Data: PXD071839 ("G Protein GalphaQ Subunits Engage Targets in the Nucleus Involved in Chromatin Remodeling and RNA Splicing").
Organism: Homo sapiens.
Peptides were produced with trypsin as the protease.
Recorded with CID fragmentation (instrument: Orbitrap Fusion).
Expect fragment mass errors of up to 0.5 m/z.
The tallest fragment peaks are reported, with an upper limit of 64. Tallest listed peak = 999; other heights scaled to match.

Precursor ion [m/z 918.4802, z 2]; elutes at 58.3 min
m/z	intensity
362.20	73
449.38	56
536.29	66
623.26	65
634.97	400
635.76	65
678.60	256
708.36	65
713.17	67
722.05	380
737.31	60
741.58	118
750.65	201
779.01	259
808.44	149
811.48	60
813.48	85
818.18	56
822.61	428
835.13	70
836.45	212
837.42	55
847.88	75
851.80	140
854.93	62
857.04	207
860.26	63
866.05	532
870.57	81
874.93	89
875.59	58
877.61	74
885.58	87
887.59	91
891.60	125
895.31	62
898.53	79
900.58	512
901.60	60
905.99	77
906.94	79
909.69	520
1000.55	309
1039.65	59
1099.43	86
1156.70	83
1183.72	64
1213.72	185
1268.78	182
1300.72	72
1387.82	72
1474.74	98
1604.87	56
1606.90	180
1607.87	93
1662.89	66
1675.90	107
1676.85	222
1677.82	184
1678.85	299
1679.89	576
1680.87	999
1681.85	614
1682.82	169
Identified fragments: y(8) (1000.55); y(9) (1099.43); y(10) (1156.70); y(11) (1213.72); y(12) (1300.72); y(13) (1387.82); y(14) (1474.74); b(1) (362.20); b(2) (449.38); b(3) (536.29); b(4) (623.26); b(6) (737.31); b(7) (836.45); b(8) (1268.78); b(8)++ (634.97); b(9)++ (678.60); b(10)++ (722.05); b(11)++ (750.65); b(12)++ (779.01); b(13)++ (822.61); b(14)++ (866.05); a(7) (808.44); precursor-H2O++ (909.69); b(7) M+1 (837.42)
Ranking:
1. (tmtpro)-GSSSGGVK(tmtpro)SSGGSSS | 99%
Modified residues: a TMTpro tag on the N-terminus and a TMTpro tag on K8
Backbone bonds with an ion: 14 of 14
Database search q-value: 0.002
Protein match: Keratin, type II cytoskeletal 1 (KRT1, P04264)
Taxon: Homo sapiens
Neutral mass: 1834.946 Da
Peptide ends: one end was not made by the enzyme